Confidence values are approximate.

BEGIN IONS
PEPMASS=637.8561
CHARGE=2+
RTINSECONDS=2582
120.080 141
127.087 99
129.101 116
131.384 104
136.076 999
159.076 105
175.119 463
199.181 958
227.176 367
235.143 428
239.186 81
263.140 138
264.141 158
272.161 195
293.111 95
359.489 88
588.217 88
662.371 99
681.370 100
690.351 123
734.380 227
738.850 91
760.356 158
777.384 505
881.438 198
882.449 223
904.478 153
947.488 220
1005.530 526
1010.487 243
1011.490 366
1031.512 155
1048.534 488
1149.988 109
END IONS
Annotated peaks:
y1 +R 175.119
y5 690.351
y6 +S 777.384
y8 +GL 947.488
y9 +T 1048.534
b2 +LI 227.176
y6-NH3 760.356
y9-NH3 1031.512
a2 199.181
int(ITG) 272.161
Leading candidate: LITGLSSEK[Carbamyl]QR
Est. probability: 0.85
Modified residues: carbamylation on K9
Monoisotopic mass: 1273.6990 Da
Precursor error: -1.1 ppm
Bond coverage: 5 of 10
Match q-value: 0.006
Residues the ladder does not order: G4-L5, S7-Q10

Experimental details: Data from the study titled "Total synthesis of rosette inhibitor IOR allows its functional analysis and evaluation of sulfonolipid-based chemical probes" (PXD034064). Digestion: trypsin.